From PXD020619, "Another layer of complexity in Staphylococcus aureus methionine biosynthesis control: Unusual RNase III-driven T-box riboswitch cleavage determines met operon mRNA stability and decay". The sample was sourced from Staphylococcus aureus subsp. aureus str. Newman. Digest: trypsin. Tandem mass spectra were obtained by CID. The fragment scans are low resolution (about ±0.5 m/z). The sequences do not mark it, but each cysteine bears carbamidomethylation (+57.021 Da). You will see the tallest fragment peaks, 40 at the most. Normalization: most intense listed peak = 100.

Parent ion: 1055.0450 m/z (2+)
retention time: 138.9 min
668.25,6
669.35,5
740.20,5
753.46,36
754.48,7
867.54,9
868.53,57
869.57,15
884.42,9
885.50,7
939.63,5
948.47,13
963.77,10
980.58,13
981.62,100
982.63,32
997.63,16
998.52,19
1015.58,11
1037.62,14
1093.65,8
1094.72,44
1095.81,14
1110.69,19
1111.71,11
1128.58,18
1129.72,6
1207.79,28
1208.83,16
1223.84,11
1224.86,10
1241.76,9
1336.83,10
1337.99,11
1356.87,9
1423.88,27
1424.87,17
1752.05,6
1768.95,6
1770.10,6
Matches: {"TIEDNLSELILDGNQIEGK[+8.0142]": "99%"}
Elemental formula: C83[13C]6H149N21[15N]2O35
Monoisotopic mass: 2108.0728 Da
Error: +1.2 ppm
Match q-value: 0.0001
Protein: ATP-dependent Clp protease ATP-binding subunit ClpC (clpC, Q99W78)
Protein's organism: Staphylococcus aureus
Fragment assignments: 753.46 (y7); 754.48 (y7 13C); 868.53 (y8); 869.57 (y8 13C); 884.42 (b8-H2O); 981.62 (y9); 982.63 (y9 13C); 997.63 (b9-H2O); 998.52 (b9-NH3); 1015.58 (b9); 1094.72 (y10); 1095.81 (y10 13C); 1110.69 (b10-H2O); 1111.71 (b10-H2O 13C); 1128.58 (b10); 1129.72 (b10 13C); 1207.79 (y11); 1208.83 (y11 13C); 1223.84 (b11-H2O); 1224.86 (b11-H2O 13C); 1241.76 (b11); 1336.83 (y12); 1356.87 (b12); 1423.88 (y13); 1424.87 (y13 13C); 1752.05 (b16-NH3); 1768.95 (b16); 1770.10 (b16 13C)